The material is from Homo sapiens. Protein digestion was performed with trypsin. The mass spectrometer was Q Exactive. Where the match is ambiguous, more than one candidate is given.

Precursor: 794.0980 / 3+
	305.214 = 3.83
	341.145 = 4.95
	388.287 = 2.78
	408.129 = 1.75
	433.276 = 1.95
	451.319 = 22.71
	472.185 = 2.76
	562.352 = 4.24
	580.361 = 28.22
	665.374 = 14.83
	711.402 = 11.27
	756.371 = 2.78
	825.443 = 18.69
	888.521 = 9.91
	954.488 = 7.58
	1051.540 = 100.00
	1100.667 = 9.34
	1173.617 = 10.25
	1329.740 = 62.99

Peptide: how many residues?
Residues: 15.

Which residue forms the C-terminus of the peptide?
Lysine, K.

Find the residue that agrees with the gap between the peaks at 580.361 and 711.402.
A difference of 131.041 is observed; it matches methionine (M), residue mass 131.040.

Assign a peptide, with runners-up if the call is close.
{"[TMTpro]-QRVAEVLNDPENMEK[TMTpro]": "99%"}

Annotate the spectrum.
* 305.214 = whole tag
* 341.145 = PEN internal
* 433.276 = b(1)+
* 451.319 = y(1)+
* 472.185 = PENM internal
* 562.352 = y(2)-H2O+
* 580.361 = y(2)+
* 665.374 = b(9)++
* 711.402 = y(3)+
* 825.443 = y(4)+
* 888.521 = b(5)+
* 954.488 = y(5)+
* 1051.540 = y(6)+
* 1100.667 = b(7)+
* 1329.740 = b(9)+

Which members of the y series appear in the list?
y1, y2, y3, y4, y5 and y6.